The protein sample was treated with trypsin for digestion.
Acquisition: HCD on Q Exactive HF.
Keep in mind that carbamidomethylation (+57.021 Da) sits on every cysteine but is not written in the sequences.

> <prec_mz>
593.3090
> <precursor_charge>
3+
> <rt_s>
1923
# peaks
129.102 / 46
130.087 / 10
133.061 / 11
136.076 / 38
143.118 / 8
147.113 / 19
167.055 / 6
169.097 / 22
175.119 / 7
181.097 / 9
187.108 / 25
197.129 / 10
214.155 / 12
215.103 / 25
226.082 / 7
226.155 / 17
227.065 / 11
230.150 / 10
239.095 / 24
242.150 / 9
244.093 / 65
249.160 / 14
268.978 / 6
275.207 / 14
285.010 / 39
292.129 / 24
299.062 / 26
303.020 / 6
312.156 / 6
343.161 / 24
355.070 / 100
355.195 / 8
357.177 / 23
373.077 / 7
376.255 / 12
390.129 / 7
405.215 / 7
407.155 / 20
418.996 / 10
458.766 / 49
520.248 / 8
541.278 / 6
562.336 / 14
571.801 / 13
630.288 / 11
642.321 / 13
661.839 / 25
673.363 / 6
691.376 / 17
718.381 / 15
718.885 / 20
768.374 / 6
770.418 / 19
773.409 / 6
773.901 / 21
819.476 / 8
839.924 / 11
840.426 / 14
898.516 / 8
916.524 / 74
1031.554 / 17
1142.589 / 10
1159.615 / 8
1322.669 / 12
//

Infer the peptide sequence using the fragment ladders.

Precursor neutral mass is 1776.905 Da (m/z 593.3090, charge state 3+).

From a start of water plus a proton (19.018), the y ions read from the C-terminal end:
y1 147.113: +128.095 = K
y2 275.207: +128.094 = K
y3 376.255: +101.048 = T
y4 562.336: +186.081 = W
y5 691.376: +129.040 = E
y6 819.476: +128.100 = K
y7 916.524: +97.048 = P
y8 1031.554: +115.030 = D
y9 1159.615: +128.061 = Q
y10 1322.669: +163.054 = Y
What remains between the final y ion and the whole peptide (MH+)? 455.24 = an open gap

Reading the b ions from the N-terminus, with a proton (1.007) as the start:
b2 215.103: +214.096 = perhaps D + V (order unknown)
b3 343.161: +128.058 = Q

The complement of y 1322.669 lies 113.09 from b 343.161: L/I

These steps get as far as (214.096 Da)QLYQDPKEWTKK, leaving the gaps open. Read L as L or I.

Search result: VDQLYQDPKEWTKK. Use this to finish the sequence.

VD weighs 214.095, for the gap of 214.096.
The whole peptide comes to 1776.905 Da, against 1776.905 measured.

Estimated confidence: confident
Peak assignments:
y1-H2O	129.10
y1-NH3	130.09
imm(Y)	136.08
y1	147.11
a2	187.11
internal-QL-CO	214.16
b2	215.10
internal-PK	226.16
internal-TK	230.15
internal-QL	242.15
internal-DQ	244.09
y2	275.21
internal-YQ	292.13
b3	343.16
internal-PKE	355.20
internal-DQL	357.18
y3	376.26
internal-QLY	405.22
internal-YQD	407.16
y7(2+)	458.77
internal-PKEW	541.28
y4	562.34
y9-NH3(2+)	571.80
internal-PKEWT	642.32
y10(2+)	661.84
y5-H2O	673.36
y5	691.38
y11(2+)	718.38
y11(2+)+i	718.89
internal-PKEWTK	770.42
y12-H2O(2+)	773.41
y12-NH3(2+)	773.90
y6	819.48
y13(2+)	839.92
y13(2+)+i	840.43
y7-H2O	898.52
y7	916.52
y8	1031.55
y9-NH3	1142.59
y9	1159.62
y10	1322.67